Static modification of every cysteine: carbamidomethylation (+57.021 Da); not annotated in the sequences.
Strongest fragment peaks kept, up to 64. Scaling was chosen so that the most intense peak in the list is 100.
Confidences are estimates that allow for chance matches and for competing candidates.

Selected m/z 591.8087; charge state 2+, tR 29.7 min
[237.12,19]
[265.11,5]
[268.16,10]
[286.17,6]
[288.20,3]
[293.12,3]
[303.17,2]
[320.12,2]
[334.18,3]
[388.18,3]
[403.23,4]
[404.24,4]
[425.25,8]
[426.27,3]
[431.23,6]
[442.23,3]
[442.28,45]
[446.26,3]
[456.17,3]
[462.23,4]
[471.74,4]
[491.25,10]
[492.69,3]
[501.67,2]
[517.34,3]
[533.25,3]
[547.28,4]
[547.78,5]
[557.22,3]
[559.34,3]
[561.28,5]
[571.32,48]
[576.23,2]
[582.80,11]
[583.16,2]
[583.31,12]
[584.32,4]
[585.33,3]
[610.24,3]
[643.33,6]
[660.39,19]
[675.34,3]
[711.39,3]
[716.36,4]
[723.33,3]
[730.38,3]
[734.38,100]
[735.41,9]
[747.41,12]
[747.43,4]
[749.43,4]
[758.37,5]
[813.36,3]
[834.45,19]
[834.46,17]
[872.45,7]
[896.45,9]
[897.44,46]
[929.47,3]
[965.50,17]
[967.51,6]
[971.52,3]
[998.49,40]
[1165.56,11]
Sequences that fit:
  ALTYYEPGLR | firm
Molecular formula: C55H83N13O16
Calculated mass: 1181.6081 Da
Precursor mass error: -4.4 ppm
Explained intensity: 53%
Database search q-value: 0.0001
Protein match: Small ribosomal subunit protein uS9 (rpsI, B8H554)
Order taken from the database: A1-L2, P7-G8, L9-R10
Marked peaks:
b3-18	268.16
b3	286.17
y2	288.20
y4-17	425.25
b4-18	431.23
y4	442.28
y9-18^2	547.28
y9-17^2	547.78
internal TYYE	557.22
y5	571.32
y6-18	716.36
b6-18	723.33
y6	734.38
y7	897.44
y8	998.49

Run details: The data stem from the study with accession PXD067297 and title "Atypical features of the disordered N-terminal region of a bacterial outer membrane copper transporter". Organism of origin: Caulobacter vibrioides NA1000. Conditions of this sample: strain: NA1000; medium: PYE. Proteins were cut into peptides with trypsin. Recorded on timsTOF Pro.